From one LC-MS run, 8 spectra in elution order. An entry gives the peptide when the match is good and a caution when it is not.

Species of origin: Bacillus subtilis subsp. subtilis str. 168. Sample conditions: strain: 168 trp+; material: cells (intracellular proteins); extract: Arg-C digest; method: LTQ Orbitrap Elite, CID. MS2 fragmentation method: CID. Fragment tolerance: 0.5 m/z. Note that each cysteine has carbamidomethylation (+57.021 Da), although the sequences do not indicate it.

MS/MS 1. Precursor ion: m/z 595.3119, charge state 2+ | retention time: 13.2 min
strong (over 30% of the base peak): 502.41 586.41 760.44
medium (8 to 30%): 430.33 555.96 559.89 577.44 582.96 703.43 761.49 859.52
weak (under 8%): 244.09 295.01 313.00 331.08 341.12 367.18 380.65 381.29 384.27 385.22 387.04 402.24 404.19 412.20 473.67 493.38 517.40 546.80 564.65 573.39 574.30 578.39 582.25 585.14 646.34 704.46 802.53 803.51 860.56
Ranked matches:
#1 AN(deam)GSVGGEITKR (0.98)
Monoisotopic mass: 1188.6099 Da
Precursor error: -0.5 ppm
Matched intensity: 74%
Observed mass: 1188.609 Da
Peak labels:
y10²⁺ 502.41
y7 760.44
parent-H2O²⁺ 586.41
y7 iso1 761.49
y6 703.43
b5 or y8²⁺ 430.33
y8 859.52
y11²⁺ 559.89
y4 517.40
y3 404.19
b5-H2O 412.20
y6 iso1 704.46
y8 iso1 860.56
y5 646.34
a5 402.24
b4 331.08
b3 244.09

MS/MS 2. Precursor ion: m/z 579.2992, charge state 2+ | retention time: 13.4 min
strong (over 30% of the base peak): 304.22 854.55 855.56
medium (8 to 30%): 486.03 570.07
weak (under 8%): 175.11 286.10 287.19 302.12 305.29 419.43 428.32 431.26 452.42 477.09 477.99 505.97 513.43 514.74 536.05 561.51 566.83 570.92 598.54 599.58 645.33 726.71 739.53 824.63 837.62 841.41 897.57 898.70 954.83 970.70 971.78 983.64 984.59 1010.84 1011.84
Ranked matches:
#1 SVIGRPEDQ(deam)R (0.99)
Monoisotopic mass: 1156.5837 Da
Precursor error: +0.2 ppm
Matched intensity: 77%
Observed mass: 1156.584 Da
Peak labels:
b8 854.55
y2 304.22
b8 iso1 855.56
parent-H2O²⁺ 570.07
y8²⁺ 486.03
y3 419.43
b7 739.53
y5 645.33
b9 983.64
y1 175.11
b5 513.43
y9²⁺ 536.05
b9 iso1 984.59

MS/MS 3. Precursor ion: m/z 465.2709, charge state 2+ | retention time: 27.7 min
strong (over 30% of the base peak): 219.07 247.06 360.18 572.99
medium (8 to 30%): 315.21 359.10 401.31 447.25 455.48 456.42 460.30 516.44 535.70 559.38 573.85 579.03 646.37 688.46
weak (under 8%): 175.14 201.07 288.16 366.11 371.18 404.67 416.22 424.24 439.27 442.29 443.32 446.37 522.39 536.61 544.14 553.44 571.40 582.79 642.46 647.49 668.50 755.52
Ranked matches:
#1 AGLEVTAIR (0.99)
Monoisotopic mass: 928.5342 Da
Precursor error: -7.5 ppm
Matched intensity: 16%
Observed mass: 928.527 Da
Peak labels:
y6 688.46
y5 559.38
y4 460.30
y7²⁺ 401.31
b4 371.18
y4-NH3 443.32
y2 288.16
b6 571.40
b8 755.52
b7 642.46
y1 175.14
b6-H2O 553.44

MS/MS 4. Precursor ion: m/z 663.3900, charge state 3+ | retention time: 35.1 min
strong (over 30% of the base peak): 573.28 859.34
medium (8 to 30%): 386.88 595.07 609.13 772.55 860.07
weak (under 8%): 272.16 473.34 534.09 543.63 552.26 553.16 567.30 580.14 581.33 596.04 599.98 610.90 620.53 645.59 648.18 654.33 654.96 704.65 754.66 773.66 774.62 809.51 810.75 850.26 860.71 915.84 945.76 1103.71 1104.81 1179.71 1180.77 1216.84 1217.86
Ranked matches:
#1 TGLPLVLHGGTGIPTADIKK (0.90)
Monoisotopic mass: 1987.1466 Da
Precursor error: +0.8 ppm
Matched intensity: 76%
Observed mass: 1987.148 Da
Peak labels:
y17²⁺ 859.34
y17³⁺ 573.28
y7 772.55
y12³⁺ or y7²⁺ 386.88
b13²⁺ 609.13
y7 iso1 773.66
y17-H2O²⁺ 850.26
y18³⁺ 610.90
y16²⁺ 810.75
b12²⁺ 552.26
b13 1216.84
y18²⁺ 915.84
b12-H2O²⁺ 543.63
b10 945.76
b6 581.33
y13²⁺ 648.18
b3 272.16
y14²⁺ 704.65
b12 1103.71
a9 860.71
b13 iso1 1217.86

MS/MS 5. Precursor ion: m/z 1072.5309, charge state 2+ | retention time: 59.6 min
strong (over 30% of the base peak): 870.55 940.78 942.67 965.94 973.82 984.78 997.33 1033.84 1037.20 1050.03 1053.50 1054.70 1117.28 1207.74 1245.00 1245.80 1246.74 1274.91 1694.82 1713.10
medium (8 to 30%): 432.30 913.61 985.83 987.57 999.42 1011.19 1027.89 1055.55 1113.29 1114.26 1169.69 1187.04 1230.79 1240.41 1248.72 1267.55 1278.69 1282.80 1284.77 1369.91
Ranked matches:
#1 AKDDVIEVEGTIVETLPNAM (0.75)
#2 other (0.25)
Observed mass: 2143.047 Da
Peak labels:
b16 1713.10
b8 870.55
y19²⁺ 1037.20
y12 1274.91
b9 999.42
b13 1369.91
y4 432.30
y9 987.57

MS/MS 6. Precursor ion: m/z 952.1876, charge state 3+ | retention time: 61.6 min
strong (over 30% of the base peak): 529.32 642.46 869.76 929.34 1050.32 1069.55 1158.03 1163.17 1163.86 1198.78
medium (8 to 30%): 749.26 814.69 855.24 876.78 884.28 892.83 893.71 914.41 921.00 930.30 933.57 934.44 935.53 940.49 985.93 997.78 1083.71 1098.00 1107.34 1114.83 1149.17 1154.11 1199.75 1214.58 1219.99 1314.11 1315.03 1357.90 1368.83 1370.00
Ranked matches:
#1 LIAELSKELGTAMKGIEISNLLPEQR via the M+1 peak (0.60)
#2 LIAELSKELGTAMKGIEISN(deam)LLPEQR (0.40)
Observed mass: 2853.541 Da (M+1 peak)
Peak labels (best match):
y4 529.32
b22²⁺ 1163.17
y10 1198.78
y9 1069.55
y5 642.46
y21²⁺ 1158.03
y19²⁺ or b20²⁺ 1050.32
y17²⁺ 929.34
y7 869.76
y24²⁺ 1314.11
y12 1368.83
y22²⁺ 1214.58
y18²⁺ 985.93
b9 997.78
y25³⁺ 914.41
y24³⁺ 876.78
b13 1357.90
y13²⁺ 749.26
y10 iso1 1199.75
y14²⁺ 814.69
y12 iso1 1370.00
b17-H2O²⁺ 884.28

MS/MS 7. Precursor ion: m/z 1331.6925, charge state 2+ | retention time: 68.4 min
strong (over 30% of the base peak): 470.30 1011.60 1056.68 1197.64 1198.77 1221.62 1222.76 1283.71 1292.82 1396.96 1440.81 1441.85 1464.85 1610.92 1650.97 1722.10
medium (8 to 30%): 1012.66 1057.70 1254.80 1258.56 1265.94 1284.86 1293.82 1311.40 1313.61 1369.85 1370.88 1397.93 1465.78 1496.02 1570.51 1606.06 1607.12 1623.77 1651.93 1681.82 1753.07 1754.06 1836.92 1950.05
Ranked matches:
#1 LPSAAIIQDAADVLNISADELAPPEK via the M+1 peak (0.85)
#2 other (0.15)
Monoisotopic mass: 2660.3909 Da
Matched intensity: 30%
Observed mass: 2661.370 Da (M+1 peak)
Peak labels:
y12 1283.71
y10 1056.68
y4 470.30
y13 1396.96
y15 1610.92
b16 1606.06
y10 iso1 1057.70
b16 iso1 1607.12
y13 iso1 1397.93
y16 1681.82
y12 iso1 1284.86
y17 1753.07
y14 1496.02
y17 iso1 1754.06

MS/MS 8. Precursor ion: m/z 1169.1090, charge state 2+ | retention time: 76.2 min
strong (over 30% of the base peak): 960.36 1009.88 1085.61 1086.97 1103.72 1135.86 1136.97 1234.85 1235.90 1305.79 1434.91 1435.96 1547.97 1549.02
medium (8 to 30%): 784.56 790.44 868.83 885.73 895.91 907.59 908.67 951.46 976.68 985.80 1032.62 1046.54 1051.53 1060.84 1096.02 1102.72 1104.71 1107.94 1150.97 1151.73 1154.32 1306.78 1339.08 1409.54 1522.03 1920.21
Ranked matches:
#1 VPTPNVSLVDLVAELNQEVTAE (0.90)
Monoisotopic mass: 2336.2111 Da
Precursor error: -3.3 ppm
Matched intensity: 54%
Observed mass: 2336.203 Da
Peak labels:
b12 1234.85
b12 iso1 1235.90
b14 1434.91
b15 iso1 1549.02
y10 1103.72
b15 1547.97
y10-H2O 1085.61
b13 1305.79
b11 1135.86
b14 iso1 1435.96
b11 iso1 1136.97
b13 iso1 1306.78
y9 1032.62
b9 907.59
y10 iso1 1104.71
y7 790.44